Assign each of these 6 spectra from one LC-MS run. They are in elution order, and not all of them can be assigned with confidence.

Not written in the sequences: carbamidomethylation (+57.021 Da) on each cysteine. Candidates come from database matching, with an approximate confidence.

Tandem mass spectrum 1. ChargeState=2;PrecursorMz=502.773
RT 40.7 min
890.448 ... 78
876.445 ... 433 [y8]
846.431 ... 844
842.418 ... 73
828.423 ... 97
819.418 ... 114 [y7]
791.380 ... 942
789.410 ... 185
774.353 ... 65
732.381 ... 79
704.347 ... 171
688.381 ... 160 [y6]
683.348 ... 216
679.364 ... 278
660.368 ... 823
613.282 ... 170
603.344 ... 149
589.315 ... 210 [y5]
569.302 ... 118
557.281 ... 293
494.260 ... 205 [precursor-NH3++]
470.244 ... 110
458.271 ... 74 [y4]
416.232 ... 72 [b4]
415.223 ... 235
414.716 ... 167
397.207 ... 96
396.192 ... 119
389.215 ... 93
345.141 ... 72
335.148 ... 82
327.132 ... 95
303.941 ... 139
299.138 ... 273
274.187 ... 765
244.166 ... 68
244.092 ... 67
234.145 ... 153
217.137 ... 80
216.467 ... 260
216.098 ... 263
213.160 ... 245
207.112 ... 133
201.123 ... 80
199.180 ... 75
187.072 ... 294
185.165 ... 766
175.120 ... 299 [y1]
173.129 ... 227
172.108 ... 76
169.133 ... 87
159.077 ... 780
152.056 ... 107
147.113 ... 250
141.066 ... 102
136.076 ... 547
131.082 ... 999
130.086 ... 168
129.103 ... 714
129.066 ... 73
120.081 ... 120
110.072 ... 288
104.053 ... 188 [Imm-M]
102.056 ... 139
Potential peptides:
* KGMVMVSPR 0.90
Elemental formula: C42H77N13O11S2; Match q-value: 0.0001; Order taken from the database: V6-P8

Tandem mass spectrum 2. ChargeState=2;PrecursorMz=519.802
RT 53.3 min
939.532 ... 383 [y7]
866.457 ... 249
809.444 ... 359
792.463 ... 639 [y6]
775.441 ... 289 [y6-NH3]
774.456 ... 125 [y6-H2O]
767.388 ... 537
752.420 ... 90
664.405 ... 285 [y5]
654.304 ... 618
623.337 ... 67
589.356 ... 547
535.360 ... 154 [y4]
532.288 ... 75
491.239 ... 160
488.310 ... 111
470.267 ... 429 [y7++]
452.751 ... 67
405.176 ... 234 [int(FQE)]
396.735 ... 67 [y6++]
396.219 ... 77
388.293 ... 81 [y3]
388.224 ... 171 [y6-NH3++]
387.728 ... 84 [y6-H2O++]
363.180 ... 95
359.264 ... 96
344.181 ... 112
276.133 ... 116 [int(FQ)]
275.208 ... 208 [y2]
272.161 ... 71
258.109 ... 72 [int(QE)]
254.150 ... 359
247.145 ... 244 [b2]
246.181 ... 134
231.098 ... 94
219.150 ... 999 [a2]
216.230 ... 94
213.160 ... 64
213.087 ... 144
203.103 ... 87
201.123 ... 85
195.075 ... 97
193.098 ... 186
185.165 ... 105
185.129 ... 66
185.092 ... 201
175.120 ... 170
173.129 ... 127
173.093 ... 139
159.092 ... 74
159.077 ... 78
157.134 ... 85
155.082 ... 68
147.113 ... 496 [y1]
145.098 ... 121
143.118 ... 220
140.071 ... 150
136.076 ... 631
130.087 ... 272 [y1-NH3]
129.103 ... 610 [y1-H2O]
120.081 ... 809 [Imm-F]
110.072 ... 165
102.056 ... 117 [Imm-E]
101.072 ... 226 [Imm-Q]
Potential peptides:
* VFQEFIKK 0.99
Elemental formula: C51H79N11O12; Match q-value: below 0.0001; Order taken from the database: none
Apparently also in the isolation window: ATVLYQGMR (2+), giving b2 = 173.093, y1 = 175.120, b3 = 272.161, y3 = 363.180, y4 = 491.239, y5 = 654.304, y6 = 767.388, y7 = 866.457

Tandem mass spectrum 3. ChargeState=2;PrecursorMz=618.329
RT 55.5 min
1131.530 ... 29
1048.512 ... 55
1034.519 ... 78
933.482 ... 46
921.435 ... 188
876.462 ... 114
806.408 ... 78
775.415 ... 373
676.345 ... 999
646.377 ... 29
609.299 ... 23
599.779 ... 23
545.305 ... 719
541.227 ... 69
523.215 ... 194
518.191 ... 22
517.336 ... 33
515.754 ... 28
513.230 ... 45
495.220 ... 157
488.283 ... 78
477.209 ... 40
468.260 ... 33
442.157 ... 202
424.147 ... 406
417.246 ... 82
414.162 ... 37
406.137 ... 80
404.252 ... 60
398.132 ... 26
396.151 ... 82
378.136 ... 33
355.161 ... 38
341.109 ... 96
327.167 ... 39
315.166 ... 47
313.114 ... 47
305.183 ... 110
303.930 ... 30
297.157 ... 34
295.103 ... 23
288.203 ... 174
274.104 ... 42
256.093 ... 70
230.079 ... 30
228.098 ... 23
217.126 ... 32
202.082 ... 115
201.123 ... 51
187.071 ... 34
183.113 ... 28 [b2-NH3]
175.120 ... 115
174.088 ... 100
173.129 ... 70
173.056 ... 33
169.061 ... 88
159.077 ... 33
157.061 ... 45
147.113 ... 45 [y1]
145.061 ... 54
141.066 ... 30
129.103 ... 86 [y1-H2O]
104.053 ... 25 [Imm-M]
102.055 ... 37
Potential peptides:
* KAVSDMLIACK 0.55
* TVIDM[Oxidation]NGIEVK selected as M+1 0.05
Different peptides fit this precursor.
Apparently also in the isolation window: NSLDCEIVSAK (2+), giving b2 = 202.082, y3 = 305.183, b3 = 315.166, y4 = 404.252, y5 = 517.336, y6 = 646.377, y7 = 806.408, y8 = 921.435, y9 = 1034.519

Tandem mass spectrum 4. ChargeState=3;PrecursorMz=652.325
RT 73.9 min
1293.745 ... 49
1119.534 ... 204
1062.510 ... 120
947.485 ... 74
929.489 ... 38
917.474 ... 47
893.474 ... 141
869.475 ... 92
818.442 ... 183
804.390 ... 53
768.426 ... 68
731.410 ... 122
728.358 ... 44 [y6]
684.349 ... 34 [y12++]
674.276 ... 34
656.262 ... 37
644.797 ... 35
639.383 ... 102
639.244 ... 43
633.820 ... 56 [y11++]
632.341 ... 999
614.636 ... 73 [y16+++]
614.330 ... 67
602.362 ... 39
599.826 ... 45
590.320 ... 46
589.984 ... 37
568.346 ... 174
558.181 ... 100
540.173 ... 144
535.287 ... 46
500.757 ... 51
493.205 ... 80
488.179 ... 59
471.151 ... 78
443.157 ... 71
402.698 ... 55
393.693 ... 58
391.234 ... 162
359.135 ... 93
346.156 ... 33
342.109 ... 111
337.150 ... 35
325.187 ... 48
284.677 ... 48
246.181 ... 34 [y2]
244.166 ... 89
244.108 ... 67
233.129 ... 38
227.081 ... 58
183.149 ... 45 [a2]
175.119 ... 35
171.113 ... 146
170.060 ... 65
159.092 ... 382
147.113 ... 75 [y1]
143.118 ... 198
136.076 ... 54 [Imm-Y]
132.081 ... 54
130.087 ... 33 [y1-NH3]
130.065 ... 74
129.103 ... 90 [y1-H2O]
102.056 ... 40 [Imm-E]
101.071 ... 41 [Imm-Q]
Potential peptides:
* LPYDVTPEQALSHEEVK 0.90
Elemental formula: C87H135N21O30; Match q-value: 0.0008; Order taken from the database: P2-V5, P7-L11, S12-E15
Apparently also in the isolation window: WGDESVPGSPFK (2+), giving b2 = 244.108, b3 = 359.135, y3 = 391.234, b4 = 488.179, y5 = 535.287, y6 = 632.341, b6 = 674.276, y7 = 731.410, y8 = 818.442, y9 = 947.485, y10 = 1062.510, y11 = 1119.534

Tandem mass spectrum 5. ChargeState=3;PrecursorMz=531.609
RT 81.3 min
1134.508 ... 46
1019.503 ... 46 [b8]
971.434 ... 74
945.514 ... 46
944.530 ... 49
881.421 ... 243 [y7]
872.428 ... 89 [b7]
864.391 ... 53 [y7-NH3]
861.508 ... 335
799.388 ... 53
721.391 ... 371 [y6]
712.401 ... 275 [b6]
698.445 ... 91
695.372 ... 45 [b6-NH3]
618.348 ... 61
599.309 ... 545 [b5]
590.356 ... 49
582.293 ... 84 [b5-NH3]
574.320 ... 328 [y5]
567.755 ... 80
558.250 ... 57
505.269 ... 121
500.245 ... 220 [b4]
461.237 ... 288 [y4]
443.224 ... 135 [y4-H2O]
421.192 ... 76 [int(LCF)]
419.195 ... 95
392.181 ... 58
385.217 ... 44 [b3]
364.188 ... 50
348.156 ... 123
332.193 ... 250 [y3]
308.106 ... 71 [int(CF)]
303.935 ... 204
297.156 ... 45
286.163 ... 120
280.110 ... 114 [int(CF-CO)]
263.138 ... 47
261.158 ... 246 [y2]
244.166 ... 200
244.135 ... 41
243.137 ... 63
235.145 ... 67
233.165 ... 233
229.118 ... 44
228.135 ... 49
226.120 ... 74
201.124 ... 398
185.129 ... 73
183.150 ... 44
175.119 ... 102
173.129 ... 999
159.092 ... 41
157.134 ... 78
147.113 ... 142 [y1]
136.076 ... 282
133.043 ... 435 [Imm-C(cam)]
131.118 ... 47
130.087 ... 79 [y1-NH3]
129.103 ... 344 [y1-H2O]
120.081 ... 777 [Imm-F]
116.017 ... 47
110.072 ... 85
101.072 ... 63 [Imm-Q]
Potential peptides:
* KQQDVLCFLEANK 0.99
Elemental formula: C69H113N19O22S; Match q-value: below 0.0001; Order taken from the database: K1-Q3
Apparently also in the isolation window: FLSLYGDQLDMHR (3+), giving y1 = 175.119, y4 = 558.250, y6 = 799.388, y8 = 971.434, y9 = 1134.508

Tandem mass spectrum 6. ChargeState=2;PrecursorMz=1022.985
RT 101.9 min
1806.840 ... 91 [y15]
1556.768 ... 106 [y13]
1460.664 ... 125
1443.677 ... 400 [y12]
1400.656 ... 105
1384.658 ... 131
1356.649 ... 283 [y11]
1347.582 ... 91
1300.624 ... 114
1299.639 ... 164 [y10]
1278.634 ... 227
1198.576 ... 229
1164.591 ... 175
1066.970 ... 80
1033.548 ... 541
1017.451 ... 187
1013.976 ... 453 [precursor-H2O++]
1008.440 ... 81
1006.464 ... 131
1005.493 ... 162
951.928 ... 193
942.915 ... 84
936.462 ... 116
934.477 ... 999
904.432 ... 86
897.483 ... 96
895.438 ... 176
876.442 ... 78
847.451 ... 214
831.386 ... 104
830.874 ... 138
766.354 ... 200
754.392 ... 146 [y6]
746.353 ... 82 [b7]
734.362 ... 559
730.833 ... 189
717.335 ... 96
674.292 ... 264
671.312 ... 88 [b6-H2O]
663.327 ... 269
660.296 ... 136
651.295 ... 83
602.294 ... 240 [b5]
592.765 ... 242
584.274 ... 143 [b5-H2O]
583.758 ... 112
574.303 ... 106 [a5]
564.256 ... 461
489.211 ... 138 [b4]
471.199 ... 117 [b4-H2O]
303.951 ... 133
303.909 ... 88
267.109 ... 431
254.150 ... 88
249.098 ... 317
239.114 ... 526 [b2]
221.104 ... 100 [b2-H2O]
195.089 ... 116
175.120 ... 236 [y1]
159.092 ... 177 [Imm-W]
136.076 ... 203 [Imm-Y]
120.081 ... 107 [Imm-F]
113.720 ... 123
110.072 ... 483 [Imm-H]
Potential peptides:
* HTSYISGPWFDMYLTAR 0.90
Elemental formula: C95H133N23O26S; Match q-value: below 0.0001; Order taken from the database: H1-T2, S3-Y4, P8-D11, M12-A16
Apparently also in the isolation window: EHPDRFIECYIAEQNMVSIAVGCATR (3+), giving b2 = 267.109, y5 = 564.256, y6 = 663.327, y7 = 734.362, y8 = 847.451, y9 = 934.477, y10 = 1033.548, y11 = 1164.591, y12 = 1278.634, b10 = 1347.582, b11 = 1460.664

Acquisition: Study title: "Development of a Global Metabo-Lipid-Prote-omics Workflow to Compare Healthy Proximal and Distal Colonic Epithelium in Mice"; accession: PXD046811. Derived from Mus musculus. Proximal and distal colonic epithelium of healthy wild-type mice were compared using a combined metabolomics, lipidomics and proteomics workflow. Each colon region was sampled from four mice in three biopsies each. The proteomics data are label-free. Protein digestion was performed with trypsin. Fragment spectra were generated by HCD and measured on Q Exactive HF-X.